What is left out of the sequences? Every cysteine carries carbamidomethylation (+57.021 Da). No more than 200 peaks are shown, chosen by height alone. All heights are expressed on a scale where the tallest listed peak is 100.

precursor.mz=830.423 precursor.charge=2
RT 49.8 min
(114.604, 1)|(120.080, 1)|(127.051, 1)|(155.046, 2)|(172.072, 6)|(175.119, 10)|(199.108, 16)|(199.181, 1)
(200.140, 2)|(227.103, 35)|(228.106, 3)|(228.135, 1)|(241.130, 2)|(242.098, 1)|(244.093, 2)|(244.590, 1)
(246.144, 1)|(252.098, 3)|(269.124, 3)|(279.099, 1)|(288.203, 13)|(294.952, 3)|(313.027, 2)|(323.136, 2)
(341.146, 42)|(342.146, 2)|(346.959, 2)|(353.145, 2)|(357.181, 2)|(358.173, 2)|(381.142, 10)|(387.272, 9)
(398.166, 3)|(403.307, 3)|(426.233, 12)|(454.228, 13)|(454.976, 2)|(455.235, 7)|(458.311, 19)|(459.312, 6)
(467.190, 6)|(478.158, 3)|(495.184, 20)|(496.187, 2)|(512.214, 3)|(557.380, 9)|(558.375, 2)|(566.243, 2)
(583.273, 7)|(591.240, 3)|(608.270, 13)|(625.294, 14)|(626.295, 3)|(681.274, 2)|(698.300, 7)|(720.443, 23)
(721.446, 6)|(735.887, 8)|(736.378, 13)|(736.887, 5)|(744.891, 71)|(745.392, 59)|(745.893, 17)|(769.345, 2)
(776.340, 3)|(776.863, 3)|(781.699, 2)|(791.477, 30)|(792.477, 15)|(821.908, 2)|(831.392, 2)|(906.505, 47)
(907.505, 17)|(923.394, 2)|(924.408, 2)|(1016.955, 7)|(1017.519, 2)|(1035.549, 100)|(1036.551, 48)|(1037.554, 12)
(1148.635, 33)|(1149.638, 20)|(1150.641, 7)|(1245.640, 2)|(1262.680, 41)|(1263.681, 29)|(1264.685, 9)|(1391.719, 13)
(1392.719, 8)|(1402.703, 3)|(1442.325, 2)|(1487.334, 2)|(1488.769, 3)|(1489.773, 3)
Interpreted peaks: b2-NH3+ (155.05) | b2+ (172.07) | y1+ (175.12) | internal PE-CO (199.11) | internal NI-CO (200.14) | internal PE (227.10) | internal PE 13C (228.11) | internal NI (228.14) | a3+ (241.13) | internal EN (244.09) | b3-NH3+ (252.10) | b3+ (269.12) | y2+ (288.20) | internal NPE-H2O (323.14) | internal NPE (341.15) | internal NPE 13C (342.15) | b4-NH3+ (381.14) | y3+ (387.27) | b4+ (398.17) | internal PENI (454.23) | internal PENI 13C (455.24) | y4+ (458.31) | y4+ 13C (459.31) | b5-NH3+ (495.18) | b5-NH3+ 13C (496.19) | b5+ (512.21) | y5+ (557.38) | internal PENIE (583.27) | b6-NH3+ (608.27) | b6+ (625.29) | b6+ 13C (626.30) | internal PENIED (698.30) | y6+ (720.44) | y6+ 13C (721.45) | y13-H2O++ (735.89) | y13-NH3++ (736.38) | y13-NH3++ 13C (736.89) | y13++ (744.89) | y13++ 13C (745.39) | y13++ 13C2 (745.89) | y7+ (791.48) | y7+ 13C (792.48) | prec-NH3++ (821.91) | y8+ (906.51) | y8+ 13C (907.51) | y9+ (1035.55) | y9+ 13C (1036.55) | y9+ 13C2 (1037.55) | y10+ (1148.64) | y10+ 13C (1149.64) | y10+ 13C2 (1150.64) | y11-NH3+ (1245.64) | y11+ (1262.68) | y11+ 13C (1263.68) | y11+ 13C2 (1264.69) | y12+ (1391.72) | y12+ 13C (1392.72) | y13+ (1488.77) | y13+ 13C (1489.77)
Potential peptides:
1. GNPENIEDAYVAVIR (99%)
PTMs: none
Chemical formula: C72H114N20O25
Theoretical neutral mass: 1658.8264 Da
Cleavages seen: 13 of 14
Protein: Krev interaction trapped protein 1 (KRIT1, O00522)
Organism: Homo sapiens
Precursor neutral mass: 1658.831 Da
Order not shown by the fragments: G1-N2

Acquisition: Biological source: Homo sapiens. Digestion enzyme: trypsin. For these spectra the fragmentation method was HCD.